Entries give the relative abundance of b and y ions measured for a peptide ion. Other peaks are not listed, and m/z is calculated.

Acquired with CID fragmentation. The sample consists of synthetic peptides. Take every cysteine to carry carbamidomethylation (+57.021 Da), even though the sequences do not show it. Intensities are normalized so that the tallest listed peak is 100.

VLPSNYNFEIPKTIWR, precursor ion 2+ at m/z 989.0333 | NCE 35
- 361.1983 (1) y2;
- 397.2445 (1) b4;
- 474.2823 (1) y3;
- 511.2875 (1) b5;
- 521.8058 (1) y8^2;
- 575.3300 (2) y4;
- 595.3400 (1) y9^2;
- 652.3615 (1) y10^2;
- 674.3508 (1) b6;
- 703.4250 (1) y5;
- 733.8932 (1) y11^2;
- 752.3958 (1) b13^2;
- 788.3937 (1) b7;
- 790.9146 (2) y12^2;
- 800.4777 (28) y6;
- 808.9377 (1) b14^2;
- 834.4307 (1) y13^2;
- 882.9570 (100) y14^2;
- 913.5618 (5) y7;
- 935.4622 (3) b8;
- 939.4991 (3) y15^2;
- 1042.6044 (4) y8;
- 1064.5048 (2) b9;
- 1177.5887 (6) b10;
- 1189.6729 (3) y9;
- 1274.6416 (1) b11;
- 1303.7157 (4) y10;
- 1402.7366 (1) b12;
- 1466.7791 (2) y11;
- 1503.7842 (1) b13;
- 1580.8220 (1) y12;
- 1616.8683 (1) b14;
- 1667.8540 (1) y13;
- 1764.9067 (1) y14;
- 1802.9476 (1) b15

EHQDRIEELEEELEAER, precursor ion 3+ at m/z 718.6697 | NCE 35
- 267.1088 (5) b2;
- 304.1616 (14) y2;
- 309.1663 (3) y5^2;
- 375.1987 (36) y3;
- 390.1934 (10) b6^2;
- 395.1674 (4) b3;
- 438.2089 (3) y7^2;
- 454.7147 (22) b7^2;
- 502.7302 (10) y8^2;
- 504.2412 (90) y4;
- 510.1943 (49) b4;
- 519.2360 (22) b8^2;
- 559.2722 (14) y9^2;
- 575.7780 (52) b9^2;
- 617.3253 (100) y5;
- 640.2993 (71) b10^2;
- 666.2954 (15) b5;
- 688.3148 (53) y11^2;
- 704.8206 (45) b11^2;
- 746.3679 (53) y6;
- 769.3419 (68) b12^2;
- 779.3795 (9) b6;
- 822.9074 (15) y13^2;
- 825.8839 (70) b13^2;
- 875.4105 (79) y7;
- 880.4209 (14) y14^2;
- 890.4052 (67) b14^2;
- 908.4221 (5) b7;
- 925.9238 (27) b15^2;
- 944.4501 (64) y15^2;
- 990.4451 (36) b16^2;
- 1004.4531 (59) y8;
- 1012.9796 (4) y16^2;
- 1037.4647 (10) b8;
- 1117.5371 (8) y9;
- 1150.5487 (7) b9;
- 1246.5797 (6) y10;
- 1279.5913 (4) b10;
- 1375.6223 (1) y11;
- 1408.6339 (1) b11

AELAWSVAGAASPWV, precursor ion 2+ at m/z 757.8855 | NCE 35
- 304.1656 (6) y2;
- 314.1711 (3) b3;
- 385.2082 (4) b4;
- 401.2183 (36) y3;
- 488.2504 (100) y4;
- 559.2875 (12) y5;
- 571.2875 (34) b5;
- 630.3246 (7) y6;
- 658.3195 (21) b6;
- 687.3461 (20) y7;
- 757.3879 (1) b7;
- 828.4250 (11) b8;
- 857.4516 (5) y9;
- 885.4465 (5) b9;
- 944.4836 (52) y10;
- 956.4836 (13) b10;
- 1027.5208 (57) b11;
- 1114.5527 (19) b12;
- 1130.5629 (6) y11;
- 1201.6000 (4) y12;
- 1211.6055 (1) b13;
- 1397.6848 (1) b14

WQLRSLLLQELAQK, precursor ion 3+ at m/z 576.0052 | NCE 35
- 230.1499 (1) y4^2;
- 275.1714 (7) y2;
- 292.6688 (1) b4^2;
- 315.1452 (14) b2;
- 336.1848 (1) b5^2;
- 346.2085 (28) y3;
- 358.7005 (14) y6^2;
- 392.7269 (11) b6^2;
- 415.2425 (30) y7^2;
- 428.2292 (3) b3;
- 449.2689 (47) b7^2;
- 459.2926 (25) y4;
- 471.7846 (12) y8^2;
- 505.8109 (50) b8^2;
- 569.8402 (22) b9^2;
- 584.3303 (11) b4;
- 588.3351 (57) y5;
- 634.3615 (29) b10^2;
- 649.8932 (14) y11^2;
- 671.3624 (4) b5;
- 690.9036 (42) b11^2;
- 706.4352 (100) y12^2;
- 716.3937 (97) y6;
- 726.4221 (27) b12^2;
- 770.4645 (22) y13^2;
- 784.4464 (15) b6;
- 790.4514 (51) b13^2;
- 829.4778 (37) y7;
- 897.5305 (43) b7;
- 942.5618 (8) y8;
- 1010.6146 (17) b8;
- 1138.6731 (1) b9;
- 1142.6780 (1) y10;
- 1267.7157 (1) b10;
- 1451.8369 (1) b12

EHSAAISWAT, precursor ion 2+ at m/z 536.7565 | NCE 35
- 191.1026 (7) y2;
- 267.1088 (25) b2;
- 305.1532 (1) b6^2;
- 354.1408 (6) b3;
- 377.1819 (5) y3;
- 425.1779 (13) b4;
- 441.7089 (25) b8^2;
- 464.2140 (40) y4;
- 472.2352 (18) y9^2;
- 477.2274 (84) b9^2;
- 496.2150 (16) b5;
- 577.2980 (5) y5;
- 609.2991 (100) b6;
- 648.3351 (5) y6;
- 696.3311 (35) b7;
- 719.3723 (2) y7;
- 806.4043 (11) y8;
- 882.4105 (47) b8;
- 943.4632 (2) y9;
- 953.4476 (21) b9